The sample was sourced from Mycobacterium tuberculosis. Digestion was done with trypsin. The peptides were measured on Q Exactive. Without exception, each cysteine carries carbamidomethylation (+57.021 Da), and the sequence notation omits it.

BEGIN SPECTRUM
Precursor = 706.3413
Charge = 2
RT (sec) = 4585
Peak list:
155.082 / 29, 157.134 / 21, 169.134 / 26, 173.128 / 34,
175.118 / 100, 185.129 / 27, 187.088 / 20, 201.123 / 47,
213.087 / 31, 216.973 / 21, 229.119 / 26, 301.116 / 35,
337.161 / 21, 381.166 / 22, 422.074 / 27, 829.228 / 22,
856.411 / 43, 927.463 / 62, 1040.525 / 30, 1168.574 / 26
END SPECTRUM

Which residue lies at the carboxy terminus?
Arginine [R].

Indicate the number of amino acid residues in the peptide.
13 residues in total.

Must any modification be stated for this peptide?
The answer is no.

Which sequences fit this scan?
{"DQGAIAGAFGYWR": "99%"}

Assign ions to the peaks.
y1 at 175.118; y8 at 927.463; y7 at 856.411; b3 at 301.116; y9 at 1040.525; internal AI at 185.129; y11 at 1168.574; internal AI-CO at 157.134

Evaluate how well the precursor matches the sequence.
Calc. m/z 706.3413, error 0.0 ppm.

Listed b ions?
b3.

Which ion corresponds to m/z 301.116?
m/z 301.116 is due to b3, that is, the first 3 residues (DQG), charge 1+.

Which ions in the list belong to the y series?
y1, y7, y8, y9 and y11.